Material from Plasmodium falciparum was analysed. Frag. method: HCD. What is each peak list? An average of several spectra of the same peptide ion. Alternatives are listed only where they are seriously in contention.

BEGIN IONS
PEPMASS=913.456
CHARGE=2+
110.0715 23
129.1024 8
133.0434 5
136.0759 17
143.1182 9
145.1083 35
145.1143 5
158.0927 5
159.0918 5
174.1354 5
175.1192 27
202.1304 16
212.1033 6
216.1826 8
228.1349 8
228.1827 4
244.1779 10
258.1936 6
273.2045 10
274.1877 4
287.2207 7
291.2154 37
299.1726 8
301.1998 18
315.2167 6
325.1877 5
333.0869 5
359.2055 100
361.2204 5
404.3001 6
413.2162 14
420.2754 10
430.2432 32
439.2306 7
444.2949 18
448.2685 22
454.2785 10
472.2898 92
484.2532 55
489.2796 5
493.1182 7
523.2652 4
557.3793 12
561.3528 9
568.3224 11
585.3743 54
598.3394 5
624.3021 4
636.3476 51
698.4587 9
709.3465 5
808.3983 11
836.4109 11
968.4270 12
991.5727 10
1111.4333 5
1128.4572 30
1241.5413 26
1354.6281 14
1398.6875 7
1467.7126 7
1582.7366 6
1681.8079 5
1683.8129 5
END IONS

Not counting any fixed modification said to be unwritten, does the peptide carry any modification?
Yes, it is modified: an iTRAQ 4-plex tag on the N-terminus, carbamidomethylation on C6 and carbamidomethylation on C7.

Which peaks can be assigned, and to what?
immonium C(cam): 133.04
cleaved tag: 145.11
y1-NH3: 158.09
y1: 175.12
a1: 216.18
b1: 244.18
y2: 274.19
int(C(+57.02)GD): 333.09
b2: 359.21
y3: 361.22
a3: 444.29
b3-H2O: 454.28
b3: 472.29
y4: 489.28
int(C(+57.02)C(+57.02)GD): 493.12
a4: 557.38
b4: 585.37
y5: 636.35
b5: 698.46
y7: 808.40
y8: 968.43
y9-NH3: 1111.43
y9: 1128.46
y10: 1241.54
y11: 1354.63
y12: 1467.71
y13: 1582.74

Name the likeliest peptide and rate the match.
(+144.10)-VDLLIC(+57.02)C(+57.02)GDFQSVR (99%)

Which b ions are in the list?
b1, b2, b3, b4 and b5.

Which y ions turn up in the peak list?
y1, y2, y3, y4, y5, y7, y8, y9, y10, y11, y12 and y13.

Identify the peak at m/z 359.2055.
What appears at m/z 359.2055 is b2, namely the first 2 residues (VD), charge 1+.